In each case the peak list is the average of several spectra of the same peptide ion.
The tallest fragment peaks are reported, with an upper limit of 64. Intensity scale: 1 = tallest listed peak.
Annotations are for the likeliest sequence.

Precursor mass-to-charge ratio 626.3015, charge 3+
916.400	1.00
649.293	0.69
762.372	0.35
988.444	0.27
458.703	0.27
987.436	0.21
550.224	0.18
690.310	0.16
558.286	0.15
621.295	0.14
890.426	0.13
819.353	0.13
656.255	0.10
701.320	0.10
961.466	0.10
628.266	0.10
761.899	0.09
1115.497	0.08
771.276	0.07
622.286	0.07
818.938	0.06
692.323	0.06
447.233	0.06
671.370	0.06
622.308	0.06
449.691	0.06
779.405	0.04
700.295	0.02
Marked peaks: y3 447.233 | y7^2 458.703 | b4 550.224 | a5 621.295 | a5 isotope 622.308 | b5 649.293 | int. PENEW 656.255 | y5 690.310 | b6 762.372 | y6 819.353 | b7 890.426 | y7 916.400 | b8 961.466 | y8 987.436 | y9 1115.497
Likeliest peptide: FLEC[+57.0215]VIQAPENEWNK [secure]
Modified residues: carbamidomethylation on C4 | Formula: C84H125N21O26S | Theoretical neutral mass: 1875.8825 Da | Share of listed intensity explained: 76% | Cleavages seen: 8 of 14

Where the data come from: Derived from Zea mays. Ion dissociation was performed by CID.